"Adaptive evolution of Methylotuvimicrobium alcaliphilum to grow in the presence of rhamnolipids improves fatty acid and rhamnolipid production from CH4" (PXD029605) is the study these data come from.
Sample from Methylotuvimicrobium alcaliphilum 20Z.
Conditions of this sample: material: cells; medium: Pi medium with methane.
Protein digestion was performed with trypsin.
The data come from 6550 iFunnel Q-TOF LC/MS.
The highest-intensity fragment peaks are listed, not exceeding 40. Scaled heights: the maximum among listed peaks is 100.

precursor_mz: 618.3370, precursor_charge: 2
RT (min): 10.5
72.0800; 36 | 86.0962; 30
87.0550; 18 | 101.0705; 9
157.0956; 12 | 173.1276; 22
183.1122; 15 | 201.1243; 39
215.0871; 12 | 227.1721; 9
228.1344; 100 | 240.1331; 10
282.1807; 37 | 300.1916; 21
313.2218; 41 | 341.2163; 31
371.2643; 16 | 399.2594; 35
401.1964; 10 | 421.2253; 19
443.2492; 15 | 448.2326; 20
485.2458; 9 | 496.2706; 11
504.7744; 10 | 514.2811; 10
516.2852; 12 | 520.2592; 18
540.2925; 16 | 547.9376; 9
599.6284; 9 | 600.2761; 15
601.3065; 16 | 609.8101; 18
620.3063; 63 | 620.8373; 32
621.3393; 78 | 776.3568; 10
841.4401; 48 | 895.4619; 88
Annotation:
228.13,b3
895.46,y8
313.22,a4
282.18,int ALP
72.08,imm V
341.22,b4
86.10,imm L/I
448.23,y8^2+
87.06,imm N
540.29,y10^2+
600.28,y5
157.10,b2
496.27,y9-NH3^2+
504.77,y9^2+
485.25,y4
ID: VGALPVVDHNSK
Est. probability: 90%
Modified residues: none; Calculated monoisotopic mass: 1234.6670 Da; Precursor mass error: -6.1 ppm; Backbone bonds with an ion: 5 of 11; Protein match: CBS domain containing membrane protein (MEALZ_3531, G4SVV8); Position in protein: 110-121; Protein's organism: Methylotuvimicrobium alcaliphilum